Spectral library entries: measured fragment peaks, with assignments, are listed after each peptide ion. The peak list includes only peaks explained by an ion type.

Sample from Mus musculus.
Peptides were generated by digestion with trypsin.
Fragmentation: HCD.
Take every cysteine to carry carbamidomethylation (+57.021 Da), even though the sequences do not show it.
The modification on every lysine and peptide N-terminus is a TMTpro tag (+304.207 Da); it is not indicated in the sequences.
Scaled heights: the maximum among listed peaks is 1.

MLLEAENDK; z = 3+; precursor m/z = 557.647
> (173.092 0.124) <int. EA-CO>
> (183.076 0.062) <int. EA-H2O>
> (201.087 0.192) <int. EA>
> (202.082 0.023) <int. ND-CO>
> (215.139 0.015) <int. LE-CO>
> (226.082 0.077) <int. EN-H2O>
> (230.077 0.048) <int. ND>
> (243.134 0.083) <int. LE>
> (244.093 0.020) <int. EN>
> (283.677 0.023) <y2++>
> (305.215 0.146) <cleaved tag>
> (315.130 0.027) <int. AEN>
> (340.699 0.032) <y3++>
> (341.109 0.060) <int. END-H2O>
> (359.120 0.014) <int. END>
> (408.260 0.036) <a1>
> (430.157 0.020) <int. AEND>
> (432.226 0.019) <y5-NH3++>
> (436.255 0.301) <b1>
> (451.320 0.720) <y1>
> (521.344 0.042) <a2>
> (548.336 0.067) <y2-H2O>
> (549.339 0.968) <b2>
> (566.347 0.514) <y2>
> (634.428 0.043) <a3>
> (662.382 0.028) <y3-H2O>
> (662.423 0.869) <b3>
> (663.363 0.218) <y3-NH3>
> (680.390 0.567) <y3>
> (763.471 0.062) <a4>
> (791.466 1.000) <b4>
> (792.407 0.184) <y4-NH3>
> (809.433 0.137) <y4>
> (834.510 0.017) <a5>
> (844.499 0.029) <b5-H2O>
> (862.503 0.388) <b5>
> (863.443 0.088) <y5-NH3>
> (880.470 0.074) <y5>
> (963.548 0.018) <a6>
> (991.548 0.149) <b6>
> (992.484 0.034) <y6-NH3>
> (1009.511 0.016) <y6>
P(correct): 99%

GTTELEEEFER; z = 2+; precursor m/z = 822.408
> (120.081 0.533) <imm F>
> (158.092 0.171) <y1-NH3>
> (175.119 1.000) <y1>
> (305.214 0.208) <cleaved tag>
> (362.237 0.114) <b1>
> (434.202 0.155) <y3-NH3>
> (451.228 0.173) <y3>
> (467.211 0.139) <y7-H2O++>
> (580.268 0.154) <y4>
> (709.311 0.246) <y5>
> (806.453 0.195) <b5>
> (935.497 0.196) <b6>
> (951.431 0.164) <y7>
> (1064.537 0.131) <b7>
> (1181.513 0.107) <y9>
> (1193.577 0.289) <b8>
> (1282.559 0.130) <y10>
> (1469.693 0.106) <b10>
P(correct): 99%

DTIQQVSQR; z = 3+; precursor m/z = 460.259
> (158.092 0.018) <y1-NH3>
> (175.119 0.152) <y1>
> (216.098 0.035) <int. SQ>
> (242.150 0.015) <int. IQ>
> (257.124 0.033) <int. QQ>
> (286.151 0.035) <y2-NH3>
> (300.167 0.027) <y5-H2O++>
> (303.177 0.041) <y2>
> (305.214 0.032) <cleaved tag>
> (364.196 0.126) <y6-H2O++>
> (373.183 0.055) <y3-NH3>
> (390.209 0.407) <y3>
> (420.241 0.239) <b1>
> (489.278 0.349) <y4>
> (493.295 0.084) <a2>
> (503.279 0.151) <b2-H2O>
> (521.289 1.000) <b2>
> (599.326 0.057) <y5-H2O>
> (600.309 0.090) <y5-NH3>
> (606.378 0.103) <a3>
> (616.362 0.060) <b3-H2O>
> (617.336 0.456) <y5>
> (634.373 0.404) <b3>
> (727.383 0.035) <y6-H2O>
> (728.368 0.266) <y6-NH3>
> (734.436 0.016) <a4>
> (745.394 0.370) <y6>
> (762.432 0.133) <b4>
> (890.490 0.042) <b5>
P(correct): 99%